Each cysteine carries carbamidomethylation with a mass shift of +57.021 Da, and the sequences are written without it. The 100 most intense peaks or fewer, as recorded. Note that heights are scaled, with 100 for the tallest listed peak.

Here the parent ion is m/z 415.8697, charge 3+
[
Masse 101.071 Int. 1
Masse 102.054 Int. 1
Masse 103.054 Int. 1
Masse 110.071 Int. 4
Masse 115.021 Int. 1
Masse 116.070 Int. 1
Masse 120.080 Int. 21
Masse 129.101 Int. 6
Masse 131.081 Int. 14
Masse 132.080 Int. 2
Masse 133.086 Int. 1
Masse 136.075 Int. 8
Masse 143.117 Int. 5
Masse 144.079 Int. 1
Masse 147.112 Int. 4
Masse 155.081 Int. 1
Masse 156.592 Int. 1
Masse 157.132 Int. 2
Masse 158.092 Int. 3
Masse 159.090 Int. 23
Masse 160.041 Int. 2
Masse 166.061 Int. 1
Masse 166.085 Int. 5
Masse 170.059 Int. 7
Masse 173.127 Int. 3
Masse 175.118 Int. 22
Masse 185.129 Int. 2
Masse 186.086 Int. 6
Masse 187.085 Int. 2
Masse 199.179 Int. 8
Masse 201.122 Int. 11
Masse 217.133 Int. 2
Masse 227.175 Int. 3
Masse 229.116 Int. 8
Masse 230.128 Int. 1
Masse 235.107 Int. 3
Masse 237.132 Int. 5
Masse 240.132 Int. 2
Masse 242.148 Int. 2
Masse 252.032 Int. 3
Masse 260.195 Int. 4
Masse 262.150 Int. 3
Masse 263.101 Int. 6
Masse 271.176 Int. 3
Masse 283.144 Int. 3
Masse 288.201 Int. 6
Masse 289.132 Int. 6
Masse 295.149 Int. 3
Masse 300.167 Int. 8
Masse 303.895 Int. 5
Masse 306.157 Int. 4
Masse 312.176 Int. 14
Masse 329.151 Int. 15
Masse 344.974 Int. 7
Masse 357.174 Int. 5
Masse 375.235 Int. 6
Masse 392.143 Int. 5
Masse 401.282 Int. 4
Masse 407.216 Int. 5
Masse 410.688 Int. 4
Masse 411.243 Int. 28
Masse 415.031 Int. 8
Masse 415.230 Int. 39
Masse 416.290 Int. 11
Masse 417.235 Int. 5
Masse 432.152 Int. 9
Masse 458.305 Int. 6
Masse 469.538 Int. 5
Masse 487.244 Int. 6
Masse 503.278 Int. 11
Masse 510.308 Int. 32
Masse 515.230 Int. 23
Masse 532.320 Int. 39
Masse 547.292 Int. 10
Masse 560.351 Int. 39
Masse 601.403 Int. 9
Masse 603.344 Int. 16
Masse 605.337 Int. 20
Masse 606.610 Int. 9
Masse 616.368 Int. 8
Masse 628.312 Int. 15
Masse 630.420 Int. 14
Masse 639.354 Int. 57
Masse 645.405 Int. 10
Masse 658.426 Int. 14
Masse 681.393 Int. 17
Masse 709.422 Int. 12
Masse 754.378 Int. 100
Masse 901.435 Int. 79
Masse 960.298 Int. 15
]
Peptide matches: {"SAWFDEVVHR": "high"}
Formula: C57H80N16O16 | Calculated mass: 1244.5938 Da | Explained intensity: 37% | Bond coverage: 6 of 9 | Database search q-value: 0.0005 | Protein: Uncharacterized protein (PPAR00522_LOCUS10929, A0A7S0UXA8) | Location: 233-242 | Stretches of unproven order: S1-F4
Peak identities: 754.378 y6, 639.354 y5, 510.308 y4, 411.243 y3, 159.090 imm. W, 175.118 y1, 120.080 imm. F, 312.176 y2, 131.081 a2, 201.122 EV-CO internal, 229.116 EV internal, 263.101 FD internal, 392.143 FDE internal, 237.132 VH internal, 110.071 imm. H, 158.092 y1-NH3, 295.149 y2-NH3, 235.107 FD-CO internal, 102.054 imm. E, 156.592 y2++

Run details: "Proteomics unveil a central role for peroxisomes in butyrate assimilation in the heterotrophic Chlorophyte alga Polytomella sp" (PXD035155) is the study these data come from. The sample was taken from Polytomella sp. SAG 198.80. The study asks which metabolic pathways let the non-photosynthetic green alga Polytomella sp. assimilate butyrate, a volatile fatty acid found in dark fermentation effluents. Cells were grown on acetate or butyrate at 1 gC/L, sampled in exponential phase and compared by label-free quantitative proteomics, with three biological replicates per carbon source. Sample conditions: strain: SAG 198.80; material: cells; medium: HAP medium with acetate (1 gC/L); time: exponential growth phase. Proteolytic enzyme: trypsin. Measurements were performed with Q Exactive HF as the instrument.